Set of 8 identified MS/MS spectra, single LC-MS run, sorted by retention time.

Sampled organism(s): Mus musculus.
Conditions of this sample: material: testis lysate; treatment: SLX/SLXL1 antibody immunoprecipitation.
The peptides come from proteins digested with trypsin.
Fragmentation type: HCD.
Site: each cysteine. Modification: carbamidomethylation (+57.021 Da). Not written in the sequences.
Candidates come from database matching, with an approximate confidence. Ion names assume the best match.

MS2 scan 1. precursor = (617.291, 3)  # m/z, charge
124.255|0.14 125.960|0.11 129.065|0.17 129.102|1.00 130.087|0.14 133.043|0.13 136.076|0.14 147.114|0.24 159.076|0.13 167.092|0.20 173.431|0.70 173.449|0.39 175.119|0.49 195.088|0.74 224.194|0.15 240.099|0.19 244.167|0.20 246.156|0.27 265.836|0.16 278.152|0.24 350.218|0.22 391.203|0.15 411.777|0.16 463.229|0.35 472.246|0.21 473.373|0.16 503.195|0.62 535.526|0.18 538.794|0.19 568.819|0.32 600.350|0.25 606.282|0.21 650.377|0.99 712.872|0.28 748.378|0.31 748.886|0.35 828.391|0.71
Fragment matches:
y1: 175.119
y2: 246.156
y4: 472.246
y7^2: 463.229
y13^2: 748.378
y14^2: 828.391
b2: 195.088
b5-H2O^2: 240.099
a2: 167.092
C(cam) immonium: 133.043
Likeliest peptide: GHCAAIVTDCHRPEAR (prob. 90%)
PTMs: only the fixed ones
Calculated monoisotopic mass: 1848.8472 Da
Observed mass: 1848.851 Da

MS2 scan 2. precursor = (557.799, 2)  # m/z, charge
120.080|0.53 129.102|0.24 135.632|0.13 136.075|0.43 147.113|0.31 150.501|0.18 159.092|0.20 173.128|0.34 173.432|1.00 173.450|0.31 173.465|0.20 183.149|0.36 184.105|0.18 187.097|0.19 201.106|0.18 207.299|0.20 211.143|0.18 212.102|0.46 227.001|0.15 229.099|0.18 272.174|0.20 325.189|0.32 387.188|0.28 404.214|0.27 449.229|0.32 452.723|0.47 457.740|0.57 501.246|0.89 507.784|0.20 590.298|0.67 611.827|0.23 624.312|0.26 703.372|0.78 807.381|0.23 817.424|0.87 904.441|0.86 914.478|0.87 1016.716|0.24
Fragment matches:
y1: 147.113
y3: 404.214
y4: 590.298
y5: 703.372
y6: 817.424
y7: 914.478
y7^2: 457.740
y8^2: 501.246
y1-H2O: 129.102
y3-NH3: 387.188
y7-NH3^2: 449.229
a2: 173.128
PN internal: 212.102
PNL internal: 325.189
W immonium: 159.092
Likeliest peptide: LSPNLWQEK (prob. 99%)
PTMs: none
Calculated monoisotopic mass: 1113.5819 Da
Observed mass: 1113.583 Da

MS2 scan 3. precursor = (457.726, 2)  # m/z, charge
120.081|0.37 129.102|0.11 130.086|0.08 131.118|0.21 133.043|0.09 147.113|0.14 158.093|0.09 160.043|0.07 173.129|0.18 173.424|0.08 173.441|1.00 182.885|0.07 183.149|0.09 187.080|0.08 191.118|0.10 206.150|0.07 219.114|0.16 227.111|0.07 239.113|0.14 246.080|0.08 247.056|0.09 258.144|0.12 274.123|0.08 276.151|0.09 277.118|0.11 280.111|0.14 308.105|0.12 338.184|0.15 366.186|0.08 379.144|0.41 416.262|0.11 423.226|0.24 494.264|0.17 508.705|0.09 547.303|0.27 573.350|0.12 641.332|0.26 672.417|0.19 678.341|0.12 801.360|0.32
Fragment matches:
y1: 147.113
y3: 423.226
y4: 494.264
y5: 641.332
y6: 801.360
b2: 274.123
y1-H2O: 129.102
y1-NH3: 130.086
y2-H2O: 258.144
FAF internal: 366.186
CFA internal: 379.144
F immonium: 120.081
C(cam) immonium: 133.043
Likeliest peptide: ICFAFEK (prob. 99%)
PTMs: only the fixed ones
Calculated monoisotopic mass: 913.4368 Da
Observed mass: 913.437 Da
Further peaks fit a co-eluting peptide: HTVLQNMMQLR (3+, m/z 457.57): b2 239.113, b3 338.184, y3 416.262, y4 547.303, y5 678.341

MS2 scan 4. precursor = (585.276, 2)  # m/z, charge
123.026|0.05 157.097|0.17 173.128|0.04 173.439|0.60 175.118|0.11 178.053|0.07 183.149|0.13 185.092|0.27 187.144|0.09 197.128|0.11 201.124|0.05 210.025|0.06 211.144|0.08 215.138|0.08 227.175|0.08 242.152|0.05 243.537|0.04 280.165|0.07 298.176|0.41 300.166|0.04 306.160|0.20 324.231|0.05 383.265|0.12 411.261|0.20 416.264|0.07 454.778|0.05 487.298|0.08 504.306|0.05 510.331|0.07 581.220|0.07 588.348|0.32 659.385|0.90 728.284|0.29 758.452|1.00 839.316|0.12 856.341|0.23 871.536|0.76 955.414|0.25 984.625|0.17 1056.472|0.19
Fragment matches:
y1: 175.118
y2: 306.160
y4: 581.220
y5: 728.284
y6: 856.341
y7: 955.414
y8: 1056.472
b2: 215.138
y6-NH3: 839.316
b2-H2O: 197.128
a2: 187.144
Likeliest peptide: ITVQFCDMR (prob. 99%)
PTMs: only the fixed ones
Calculated monoisotopic mass: 1168.5369 Da
Observed mass: 1168.537 Da
Further peaks fit a co-eluting peptide: SPILVATAVAAR (2+, m/z 584.86): b2 185.092, b3 298.176, b4 411.261, y4 416.264, y5 487.298, b5 510.331, y6 588.348, y7 659.385, y8 758.452, y9 871.536, y10 984.625

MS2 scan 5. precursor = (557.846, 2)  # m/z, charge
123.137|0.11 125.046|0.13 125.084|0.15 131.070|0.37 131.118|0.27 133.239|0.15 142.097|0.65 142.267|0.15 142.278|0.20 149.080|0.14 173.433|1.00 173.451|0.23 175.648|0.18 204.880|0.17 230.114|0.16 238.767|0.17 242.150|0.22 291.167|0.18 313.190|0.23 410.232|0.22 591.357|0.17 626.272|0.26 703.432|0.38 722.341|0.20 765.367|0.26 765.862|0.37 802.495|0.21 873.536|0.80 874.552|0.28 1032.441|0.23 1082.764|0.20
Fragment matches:
y3: 291.167
y7: 703.432
y8: 802.495
y9: 873.536
b2: 242.150
b3: 313.190
Likeliest peptide: LQAVLSLVGSK (prob. 90%)
PTMs: none
Calculated monoisotopic mass: 1113.6758 Da
Observed mass: 1113.677 Da

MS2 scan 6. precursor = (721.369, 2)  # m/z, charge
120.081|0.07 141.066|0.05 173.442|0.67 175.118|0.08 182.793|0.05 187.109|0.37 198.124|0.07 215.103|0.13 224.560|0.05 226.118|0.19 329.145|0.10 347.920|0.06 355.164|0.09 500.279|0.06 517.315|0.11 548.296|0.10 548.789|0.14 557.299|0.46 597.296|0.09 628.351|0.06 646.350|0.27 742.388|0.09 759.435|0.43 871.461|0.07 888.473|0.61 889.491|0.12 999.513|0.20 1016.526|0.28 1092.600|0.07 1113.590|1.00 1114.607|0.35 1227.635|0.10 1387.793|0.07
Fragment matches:
y1: 175.118
y4: 517.315
y5: 646.350
y6: 759.435
y7: 888.473
y8: 1016.526
y9: 1113.590
y9^2: 557.299
y10: 1227.635
b2: 215.103
b3: 329.145
y4-NH3: 500.279
y5-H2O: 628.351
y7-NH3: 871.461
y8-NH3: 999.513
y9-H2O^2: 548.296
y9-NH3^2: 548.789
a2: 187.109
PQ-CO internal: 198.124
PQ internal: 226.118
PQE internal: 355.164
Likeliest peptide: DVNPQELEQTIR (prob. 99%)
PTMs: none
Calculated monoisotopic mass: 1440.7209 Da
Observed mass: 1440.723 Da

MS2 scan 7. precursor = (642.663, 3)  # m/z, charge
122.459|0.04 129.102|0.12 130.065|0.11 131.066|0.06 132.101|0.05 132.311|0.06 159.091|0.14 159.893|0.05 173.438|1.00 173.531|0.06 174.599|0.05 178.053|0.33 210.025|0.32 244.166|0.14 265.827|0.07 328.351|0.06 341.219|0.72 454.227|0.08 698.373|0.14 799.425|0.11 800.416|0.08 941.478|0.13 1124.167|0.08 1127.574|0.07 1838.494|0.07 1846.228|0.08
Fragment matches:
y2: 244.166
y3: 341.219
y6: 698.373
y7: 799.425
b8: 941.478
y1-H2O: 129.102
W immonium: 159.091
Likeliest peptide: KMPDLQLDWTLEDPPK (prob. 90%)
PTMs: none
Calculated monoisotopic mass: 1924.9605 Da
Observed mass: 1924.967 Da

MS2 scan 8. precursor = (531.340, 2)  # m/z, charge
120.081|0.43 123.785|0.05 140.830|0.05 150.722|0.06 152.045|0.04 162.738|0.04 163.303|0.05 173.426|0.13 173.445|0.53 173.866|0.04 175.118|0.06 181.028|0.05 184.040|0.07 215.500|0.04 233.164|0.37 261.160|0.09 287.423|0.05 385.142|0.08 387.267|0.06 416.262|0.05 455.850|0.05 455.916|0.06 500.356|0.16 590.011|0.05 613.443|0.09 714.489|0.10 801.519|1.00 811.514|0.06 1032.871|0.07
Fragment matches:
y1: 175.118
y3: 387.267
y4: 500.356
y5: 613.443
y6: 714.489
y7: 801.519
b2: 261.160
a2: 233.164
F immonium: 120.081
Likeliest peptide: FLSTLIVLR (prob. 99%)
PTMs: none
Calculated monoisotopic mass: 1060.6645 Da
Observed mass: 1060.665 Da